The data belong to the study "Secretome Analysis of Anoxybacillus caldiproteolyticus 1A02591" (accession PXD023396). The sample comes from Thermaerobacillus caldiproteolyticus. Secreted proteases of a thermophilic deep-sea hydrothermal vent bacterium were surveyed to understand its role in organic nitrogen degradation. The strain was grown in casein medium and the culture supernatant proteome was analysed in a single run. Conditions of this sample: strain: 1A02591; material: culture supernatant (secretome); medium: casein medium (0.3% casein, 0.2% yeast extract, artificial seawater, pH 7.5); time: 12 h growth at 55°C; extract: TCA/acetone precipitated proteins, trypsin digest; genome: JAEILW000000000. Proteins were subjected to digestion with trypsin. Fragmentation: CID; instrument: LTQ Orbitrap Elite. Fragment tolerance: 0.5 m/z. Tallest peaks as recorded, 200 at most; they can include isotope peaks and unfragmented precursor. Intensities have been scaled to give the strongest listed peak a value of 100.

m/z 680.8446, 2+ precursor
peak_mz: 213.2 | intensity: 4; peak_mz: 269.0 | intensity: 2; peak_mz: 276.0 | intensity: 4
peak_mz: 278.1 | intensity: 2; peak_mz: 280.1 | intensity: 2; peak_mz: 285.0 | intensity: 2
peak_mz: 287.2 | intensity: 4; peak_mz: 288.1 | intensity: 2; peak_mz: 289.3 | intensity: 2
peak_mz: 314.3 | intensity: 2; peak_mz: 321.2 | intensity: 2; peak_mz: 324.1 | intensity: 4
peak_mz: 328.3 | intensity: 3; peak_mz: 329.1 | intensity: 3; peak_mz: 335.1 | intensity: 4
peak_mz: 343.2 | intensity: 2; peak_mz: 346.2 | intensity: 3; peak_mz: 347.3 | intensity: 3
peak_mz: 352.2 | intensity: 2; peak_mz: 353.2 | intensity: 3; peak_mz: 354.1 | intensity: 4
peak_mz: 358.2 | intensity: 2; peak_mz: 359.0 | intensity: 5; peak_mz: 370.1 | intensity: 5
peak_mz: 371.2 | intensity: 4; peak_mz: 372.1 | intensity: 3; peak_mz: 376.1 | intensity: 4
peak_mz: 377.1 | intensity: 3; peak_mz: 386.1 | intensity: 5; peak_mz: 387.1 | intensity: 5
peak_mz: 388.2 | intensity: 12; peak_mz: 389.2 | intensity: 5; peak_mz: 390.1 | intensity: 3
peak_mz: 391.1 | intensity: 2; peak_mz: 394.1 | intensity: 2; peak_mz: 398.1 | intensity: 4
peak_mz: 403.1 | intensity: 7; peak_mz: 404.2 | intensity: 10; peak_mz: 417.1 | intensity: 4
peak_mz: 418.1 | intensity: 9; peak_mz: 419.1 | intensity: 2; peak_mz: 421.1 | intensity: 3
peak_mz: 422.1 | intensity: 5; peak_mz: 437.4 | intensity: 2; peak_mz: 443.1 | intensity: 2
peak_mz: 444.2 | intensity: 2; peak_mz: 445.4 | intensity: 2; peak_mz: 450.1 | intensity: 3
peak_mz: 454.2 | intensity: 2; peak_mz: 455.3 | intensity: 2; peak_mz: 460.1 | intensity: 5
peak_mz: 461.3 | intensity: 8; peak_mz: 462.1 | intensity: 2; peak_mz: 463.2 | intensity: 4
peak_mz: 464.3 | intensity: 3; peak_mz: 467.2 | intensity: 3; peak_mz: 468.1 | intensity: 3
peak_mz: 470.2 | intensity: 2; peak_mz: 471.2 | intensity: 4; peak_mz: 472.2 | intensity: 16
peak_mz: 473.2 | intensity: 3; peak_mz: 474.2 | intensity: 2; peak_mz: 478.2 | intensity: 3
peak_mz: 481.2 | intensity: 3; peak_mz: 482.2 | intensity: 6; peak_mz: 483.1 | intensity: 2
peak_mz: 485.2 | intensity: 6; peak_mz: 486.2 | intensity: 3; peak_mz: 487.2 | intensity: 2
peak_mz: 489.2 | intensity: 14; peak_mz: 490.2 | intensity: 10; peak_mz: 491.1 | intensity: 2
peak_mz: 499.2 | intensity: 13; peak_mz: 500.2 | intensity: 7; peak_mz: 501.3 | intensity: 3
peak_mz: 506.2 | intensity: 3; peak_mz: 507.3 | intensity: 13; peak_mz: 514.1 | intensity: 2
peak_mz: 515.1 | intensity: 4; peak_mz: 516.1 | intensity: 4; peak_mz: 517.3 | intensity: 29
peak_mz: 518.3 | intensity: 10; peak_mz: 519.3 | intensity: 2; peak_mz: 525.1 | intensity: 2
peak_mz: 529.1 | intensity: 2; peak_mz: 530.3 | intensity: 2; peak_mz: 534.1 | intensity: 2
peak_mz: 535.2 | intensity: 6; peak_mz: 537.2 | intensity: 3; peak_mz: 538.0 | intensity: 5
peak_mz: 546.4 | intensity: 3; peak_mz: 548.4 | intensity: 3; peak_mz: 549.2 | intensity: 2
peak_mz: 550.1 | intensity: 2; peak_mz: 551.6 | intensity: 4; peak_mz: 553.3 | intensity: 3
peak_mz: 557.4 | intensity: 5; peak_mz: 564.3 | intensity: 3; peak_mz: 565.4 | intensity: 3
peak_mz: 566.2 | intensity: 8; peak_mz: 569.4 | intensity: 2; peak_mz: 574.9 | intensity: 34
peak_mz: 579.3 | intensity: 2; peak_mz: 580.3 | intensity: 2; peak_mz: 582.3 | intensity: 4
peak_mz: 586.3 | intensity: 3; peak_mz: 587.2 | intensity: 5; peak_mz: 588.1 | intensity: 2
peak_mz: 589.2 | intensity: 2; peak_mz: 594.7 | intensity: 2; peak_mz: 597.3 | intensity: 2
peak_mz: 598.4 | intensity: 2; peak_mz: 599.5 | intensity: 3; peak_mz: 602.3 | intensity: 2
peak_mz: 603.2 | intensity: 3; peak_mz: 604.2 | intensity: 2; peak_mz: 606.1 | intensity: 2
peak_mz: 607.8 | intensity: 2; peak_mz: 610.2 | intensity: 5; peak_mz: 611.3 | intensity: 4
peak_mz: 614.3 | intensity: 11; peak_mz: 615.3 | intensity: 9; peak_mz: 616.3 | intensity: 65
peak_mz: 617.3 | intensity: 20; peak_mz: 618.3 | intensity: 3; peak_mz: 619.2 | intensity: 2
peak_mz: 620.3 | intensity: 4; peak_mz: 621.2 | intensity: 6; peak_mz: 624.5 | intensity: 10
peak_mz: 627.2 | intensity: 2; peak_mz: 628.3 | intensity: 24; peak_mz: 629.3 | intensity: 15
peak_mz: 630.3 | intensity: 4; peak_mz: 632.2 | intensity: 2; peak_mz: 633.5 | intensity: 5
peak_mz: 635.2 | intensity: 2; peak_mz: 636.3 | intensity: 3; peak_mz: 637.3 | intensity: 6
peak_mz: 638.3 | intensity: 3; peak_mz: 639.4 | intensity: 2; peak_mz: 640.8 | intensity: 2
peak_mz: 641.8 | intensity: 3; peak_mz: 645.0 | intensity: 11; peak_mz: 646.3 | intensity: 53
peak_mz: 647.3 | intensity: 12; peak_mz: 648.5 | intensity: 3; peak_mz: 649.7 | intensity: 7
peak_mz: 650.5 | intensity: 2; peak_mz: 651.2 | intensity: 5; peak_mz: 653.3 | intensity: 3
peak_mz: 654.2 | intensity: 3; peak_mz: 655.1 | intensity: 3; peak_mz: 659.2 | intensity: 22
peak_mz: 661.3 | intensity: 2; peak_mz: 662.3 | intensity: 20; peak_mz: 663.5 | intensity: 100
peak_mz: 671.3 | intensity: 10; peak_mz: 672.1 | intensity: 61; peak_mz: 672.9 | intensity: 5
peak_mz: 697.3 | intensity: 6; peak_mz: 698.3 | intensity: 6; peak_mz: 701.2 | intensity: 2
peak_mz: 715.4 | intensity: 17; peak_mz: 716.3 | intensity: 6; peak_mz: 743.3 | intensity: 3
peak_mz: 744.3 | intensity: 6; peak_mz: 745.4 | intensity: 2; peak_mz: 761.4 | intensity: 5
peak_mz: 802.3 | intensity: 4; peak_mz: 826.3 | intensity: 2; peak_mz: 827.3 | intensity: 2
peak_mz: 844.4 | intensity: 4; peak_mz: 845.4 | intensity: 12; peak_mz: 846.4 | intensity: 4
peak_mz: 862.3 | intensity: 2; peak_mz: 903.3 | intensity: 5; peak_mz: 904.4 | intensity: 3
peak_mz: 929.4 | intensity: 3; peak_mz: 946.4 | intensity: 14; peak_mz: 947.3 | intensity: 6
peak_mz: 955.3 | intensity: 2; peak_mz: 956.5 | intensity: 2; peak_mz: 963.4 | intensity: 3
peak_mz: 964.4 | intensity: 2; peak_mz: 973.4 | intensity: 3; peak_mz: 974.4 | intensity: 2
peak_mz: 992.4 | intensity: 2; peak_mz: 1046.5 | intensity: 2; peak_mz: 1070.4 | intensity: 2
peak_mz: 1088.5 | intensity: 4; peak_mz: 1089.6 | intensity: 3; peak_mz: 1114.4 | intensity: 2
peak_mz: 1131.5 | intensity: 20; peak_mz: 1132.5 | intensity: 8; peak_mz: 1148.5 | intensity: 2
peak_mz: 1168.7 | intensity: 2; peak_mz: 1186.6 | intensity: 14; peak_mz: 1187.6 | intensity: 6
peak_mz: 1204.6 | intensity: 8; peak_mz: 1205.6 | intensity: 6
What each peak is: y3 388.2; y4 517.3; y5 646.3; y6 761.4; y8 963.4; y10 1148.5; y10 2+ 574.9; y11 2+ 624.5; b2 213.2; b5 499.2; b7 715.4; b9 973.4; b11 1186.6; y5-H2O 628.3; y6-H2O 743.3; y7-NH3 845.4; y8-NH3 946.4; y10-NH3 1131.5; b5-H2O 481.2; b6-H2O 582.3; b7-NH3 698.3; prec-H2O 2+ 672.1; y4 iso1 518.3; y5 iso1 647.3; b7 iso1 716.3; y7-NH3 iso1 846.4; y8-NH3 iso1 947.3; y8 iso1 964.4; b9 iso1 974.4; y10-NH3 iso1 1132.5; b11 iso1 1187.6
Proposed peptides:
  LVGQTTDEEGRR - 99%
Modified residues: none
Error: +0.3 ppm
Backbone bonds with an ion: 9 of 11
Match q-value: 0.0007
Protein: Probable glycine dehydrogenase (decarboxylating) subunit 1 (gcvPA, A0A7V9Z3Q0)
Residues: 295-306